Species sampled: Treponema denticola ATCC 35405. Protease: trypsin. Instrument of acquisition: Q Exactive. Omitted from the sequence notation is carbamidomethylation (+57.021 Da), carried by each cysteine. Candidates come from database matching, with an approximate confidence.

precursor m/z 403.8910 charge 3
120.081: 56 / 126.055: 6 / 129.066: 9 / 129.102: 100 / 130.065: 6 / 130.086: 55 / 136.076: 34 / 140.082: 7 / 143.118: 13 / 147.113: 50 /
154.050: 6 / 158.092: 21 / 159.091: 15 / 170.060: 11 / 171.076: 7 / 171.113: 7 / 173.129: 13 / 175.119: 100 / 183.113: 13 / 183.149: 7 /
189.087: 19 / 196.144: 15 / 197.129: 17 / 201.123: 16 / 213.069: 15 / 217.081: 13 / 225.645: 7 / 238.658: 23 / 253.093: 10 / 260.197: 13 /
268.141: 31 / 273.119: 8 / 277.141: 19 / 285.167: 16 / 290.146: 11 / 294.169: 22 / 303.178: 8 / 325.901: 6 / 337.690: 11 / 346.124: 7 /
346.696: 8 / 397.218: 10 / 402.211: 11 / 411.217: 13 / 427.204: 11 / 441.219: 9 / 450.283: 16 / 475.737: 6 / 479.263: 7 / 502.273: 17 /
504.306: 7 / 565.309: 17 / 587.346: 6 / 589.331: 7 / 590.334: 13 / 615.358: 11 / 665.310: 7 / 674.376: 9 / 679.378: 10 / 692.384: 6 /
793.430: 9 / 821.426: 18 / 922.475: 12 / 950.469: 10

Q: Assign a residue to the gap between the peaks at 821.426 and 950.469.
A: The separation is 129.043, consistent with glutamate (E) at residue mass 129.043.

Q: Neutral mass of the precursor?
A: By the relation M = (m/z − 1.00728) × 3, M is 1208.651 Da.

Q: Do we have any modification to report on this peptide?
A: No, there is none to report.

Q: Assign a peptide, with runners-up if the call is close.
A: {"HRPLTSEEIK": "high"}

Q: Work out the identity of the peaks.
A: y1-H2O at 129.102; y1-NH3 at 130.086; y1 at 147.113; y2 at 260.197; b2-NH3 at 277.141; b2 at 294.169; b5^2 at 303.178; b6-H2O^2 at 337.690; SEE internal at 346.124; b6^2 at 346.696; b7-H2O^2 at 402.211; b7^2 at 411.217; b8^2 at 475.737; b4 at 504.306; b5-H2O at 587.346; b6-H2O at 674.376; b6 at 692.384; a7 at 793.430; b7 at 821.426; a8 at 922.475; b8 at 950.469

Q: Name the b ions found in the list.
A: b2, b4, b5, b6, b7 and b8.

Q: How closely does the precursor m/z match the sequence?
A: The calculated m/z is 403.8911, so the error is -0.1 ppm.

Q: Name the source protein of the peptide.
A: Pseudouridine synthase (rluB, Q73PC4), residues 221 to 230.

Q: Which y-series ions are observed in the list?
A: y1 and y2.